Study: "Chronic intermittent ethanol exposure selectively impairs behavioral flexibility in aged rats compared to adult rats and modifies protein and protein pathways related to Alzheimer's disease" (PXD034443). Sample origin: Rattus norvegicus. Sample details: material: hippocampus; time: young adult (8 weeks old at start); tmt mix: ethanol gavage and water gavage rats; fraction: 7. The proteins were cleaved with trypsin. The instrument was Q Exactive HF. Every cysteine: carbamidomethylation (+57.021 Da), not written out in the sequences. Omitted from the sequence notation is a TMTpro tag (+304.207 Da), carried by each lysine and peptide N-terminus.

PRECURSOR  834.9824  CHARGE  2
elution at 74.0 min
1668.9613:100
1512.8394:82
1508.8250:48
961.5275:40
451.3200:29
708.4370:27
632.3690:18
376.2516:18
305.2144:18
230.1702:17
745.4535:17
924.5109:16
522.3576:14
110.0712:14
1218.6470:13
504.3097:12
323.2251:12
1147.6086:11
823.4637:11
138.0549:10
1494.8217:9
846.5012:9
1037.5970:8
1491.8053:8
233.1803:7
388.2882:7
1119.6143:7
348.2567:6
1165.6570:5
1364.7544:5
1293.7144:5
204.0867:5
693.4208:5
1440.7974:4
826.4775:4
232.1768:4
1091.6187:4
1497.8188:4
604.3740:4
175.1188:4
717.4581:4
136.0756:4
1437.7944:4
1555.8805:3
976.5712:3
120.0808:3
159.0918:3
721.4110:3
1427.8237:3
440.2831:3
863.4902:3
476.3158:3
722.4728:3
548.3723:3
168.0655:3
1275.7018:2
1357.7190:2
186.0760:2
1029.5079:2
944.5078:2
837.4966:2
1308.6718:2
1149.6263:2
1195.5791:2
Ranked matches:
1. AQQLTDWAK	secure
PTMs: only the fixed ones; Monoisotopic mass: 1667.9492 Da; Error: +0.6 ppm; Protein match: Protein kinase C and casein kinase substrate in neurons protein 1 (Pacsin1, Q9Z0W5); Residues: 54-62; Protein's organism: Rattus norvegicus
Peak identities:
imm W 159.0918
cleaved tag 305.2144
a1 348.2567
b1 376.2516
y1 451.3200
a2 476.3158
b2 504.3097
y2 522.3576
a3 604.3740
b3 632.3690
y3 708.4370
a4 717.4581
b4 745.4535
y4 823.4637
b5 846.5012
y5 924.5109
b6-17 944.5078
b6 961.5275
y6 1037.5970
a7 1119.6143
b7 1147.6086
y7 1165.6570
b8 1218.6470
y8-18 1275.7018
y8 1293.7144
prec 1668.9613